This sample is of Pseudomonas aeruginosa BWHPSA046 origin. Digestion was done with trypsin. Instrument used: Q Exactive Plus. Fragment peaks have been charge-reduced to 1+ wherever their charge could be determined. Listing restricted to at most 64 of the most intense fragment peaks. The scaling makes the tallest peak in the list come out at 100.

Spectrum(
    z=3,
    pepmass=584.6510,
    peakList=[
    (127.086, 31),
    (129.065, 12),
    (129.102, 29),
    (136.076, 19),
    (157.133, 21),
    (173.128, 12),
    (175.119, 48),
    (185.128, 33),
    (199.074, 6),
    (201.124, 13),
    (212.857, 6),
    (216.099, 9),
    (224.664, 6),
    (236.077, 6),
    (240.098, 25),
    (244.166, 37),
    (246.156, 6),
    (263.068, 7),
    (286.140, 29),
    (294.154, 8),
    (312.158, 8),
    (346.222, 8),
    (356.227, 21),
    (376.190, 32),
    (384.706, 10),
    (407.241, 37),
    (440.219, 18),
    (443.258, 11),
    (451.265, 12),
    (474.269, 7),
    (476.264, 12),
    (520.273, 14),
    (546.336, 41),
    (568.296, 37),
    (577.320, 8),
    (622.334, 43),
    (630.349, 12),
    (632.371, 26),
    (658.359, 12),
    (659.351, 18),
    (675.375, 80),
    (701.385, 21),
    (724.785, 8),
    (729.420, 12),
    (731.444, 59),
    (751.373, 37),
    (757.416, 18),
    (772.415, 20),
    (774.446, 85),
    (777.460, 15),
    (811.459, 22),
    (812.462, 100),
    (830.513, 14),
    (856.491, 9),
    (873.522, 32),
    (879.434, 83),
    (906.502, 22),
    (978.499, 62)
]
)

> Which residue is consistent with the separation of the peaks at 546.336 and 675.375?
A difference of 129.039 is observed; it matches glutamate (E), residue mass 129.043.

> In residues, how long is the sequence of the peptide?
The peptide is 15 residues long.

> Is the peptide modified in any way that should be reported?
Yes, it is modified: carbamylation on K14.

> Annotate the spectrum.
[(173.128, "int(IS-CO)"), (175.119, "y(1)"), (201.124, "int(IS)"), (216.099, "int(SQ)"), (294.154, "b(3)"), (346.222, "y(2)"), (376.190, "b(7)++"), (407.241, "b(4)"), (440.219, "b(8)++"), (476.264, "b(5)-H2O"), (546.336, "y(4)"), (622.334, "b(6)"), (658.359, "y(5)-NH3"), (675.375, "y(5)"), (751.373, "b(7)"), (757.416, "y(6)-NH3"), (774.446, "y(6)"), (856.491, "y(7)-NH3"), (873.522, "y(7)"), (879.434, "b(8)"), (978.499, "b(9)")]

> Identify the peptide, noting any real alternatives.
- HGVISQEQVVESLK[+43.0058]R, probability 0.90

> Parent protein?
Malate synthase G (glcB, Q9I636), residues 648 to 662.